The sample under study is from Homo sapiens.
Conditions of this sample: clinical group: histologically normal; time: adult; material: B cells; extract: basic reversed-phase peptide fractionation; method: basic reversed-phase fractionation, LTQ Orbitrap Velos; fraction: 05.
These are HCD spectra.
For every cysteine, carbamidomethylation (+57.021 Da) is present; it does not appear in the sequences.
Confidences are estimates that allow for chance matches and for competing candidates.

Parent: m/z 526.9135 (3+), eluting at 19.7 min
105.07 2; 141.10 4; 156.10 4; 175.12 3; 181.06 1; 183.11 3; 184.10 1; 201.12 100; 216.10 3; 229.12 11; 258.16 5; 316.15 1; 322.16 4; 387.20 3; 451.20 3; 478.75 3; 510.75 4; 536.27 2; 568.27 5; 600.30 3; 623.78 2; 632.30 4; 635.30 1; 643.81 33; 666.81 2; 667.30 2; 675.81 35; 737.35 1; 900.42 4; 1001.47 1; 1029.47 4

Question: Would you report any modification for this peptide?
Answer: Yes, as follows: oxidation on M12.

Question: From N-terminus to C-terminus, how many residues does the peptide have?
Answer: 13 residues long.

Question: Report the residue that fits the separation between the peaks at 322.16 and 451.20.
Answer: With a residue mass of 129.04, glutamate (E) matches the gap of 129.04.

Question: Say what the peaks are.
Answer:
175.12	y1+
322.16	y2+
451.20	y3+
510.75	y8++
568.27	y9++
632.30	y10++
675.81	y11++
229.12	b2+
316.15	b3+
258.16	y2-CH4SO+
387.20	y3-CH4SO+
478.75	y8-CH4SO++
536.27	y9-CH4SO++
600.30	y10-CH4SO++
623.78	y10-NH3++
643.81	y11-CH4SO++
666.81	y11-H2O++
667.30	y11-NH3++
201.12	a2+
216.10	internal SQ

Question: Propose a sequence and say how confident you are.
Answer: DISQDNALRDEM[Oxidation]R, near certain, 99%

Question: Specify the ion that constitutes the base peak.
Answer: The ion observed at m/z 201.12 is a2+. It represents the first 2 residues (DI), charge 1+, minus CO.

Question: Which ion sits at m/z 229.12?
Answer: m/z 229.12 is labelled b2+, which refers to the first 2 residues (DI), charge 1+.